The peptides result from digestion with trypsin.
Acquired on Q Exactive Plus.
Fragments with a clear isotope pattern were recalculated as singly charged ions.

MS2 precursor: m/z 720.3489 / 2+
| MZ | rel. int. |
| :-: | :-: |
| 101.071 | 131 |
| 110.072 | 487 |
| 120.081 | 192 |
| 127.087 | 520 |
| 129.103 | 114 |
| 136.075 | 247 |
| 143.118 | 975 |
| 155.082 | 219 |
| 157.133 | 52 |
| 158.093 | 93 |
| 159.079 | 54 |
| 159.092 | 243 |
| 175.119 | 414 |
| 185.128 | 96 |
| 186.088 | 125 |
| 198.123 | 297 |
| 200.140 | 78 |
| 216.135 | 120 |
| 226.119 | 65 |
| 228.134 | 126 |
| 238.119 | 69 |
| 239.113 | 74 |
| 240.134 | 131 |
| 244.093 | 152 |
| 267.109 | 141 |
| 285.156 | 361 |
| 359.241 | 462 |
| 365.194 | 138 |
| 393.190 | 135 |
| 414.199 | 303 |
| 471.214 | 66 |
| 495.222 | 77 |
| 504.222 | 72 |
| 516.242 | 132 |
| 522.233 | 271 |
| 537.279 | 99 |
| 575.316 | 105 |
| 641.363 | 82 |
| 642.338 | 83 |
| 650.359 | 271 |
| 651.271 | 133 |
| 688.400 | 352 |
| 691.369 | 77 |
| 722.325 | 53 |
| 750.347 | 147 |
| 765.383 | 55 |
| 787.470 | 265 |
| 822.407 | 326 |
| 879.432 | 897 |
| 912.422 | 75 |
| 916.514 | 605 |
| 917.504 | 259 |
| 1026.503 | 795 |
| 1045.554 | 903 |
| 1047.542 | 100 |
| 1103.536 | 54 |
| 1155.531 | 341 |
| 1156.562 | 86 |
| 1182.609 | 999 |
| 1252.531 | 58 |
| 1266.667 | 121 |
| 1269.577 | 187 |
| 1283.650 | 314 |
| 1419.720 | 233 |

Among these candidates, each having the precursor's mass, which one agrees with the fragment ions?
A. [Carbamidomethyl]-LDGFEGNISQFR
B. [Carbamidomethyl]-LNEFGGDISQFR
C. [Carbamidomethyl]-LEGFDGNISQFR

Answer: B, [Carbamidomethyl]-LNEFGGDISQFR. A count of matched b and y ions gives 4 for A, 11 for B and 4 for C.

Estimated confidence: probable, 85%
Peak assignments:
mz,ion
143.12,a1+
879.43,y8+
1026.50,y9+
175.12,y1+
285.16,b2+
1155.53,y10+
822.41,y7+
414.20,b3+
650.36,y5+
120.08,F immonium
1269.58,y11+
101.07,Q immonium
537.28,y4+
158.09,y1-NH3+
765.38,y6+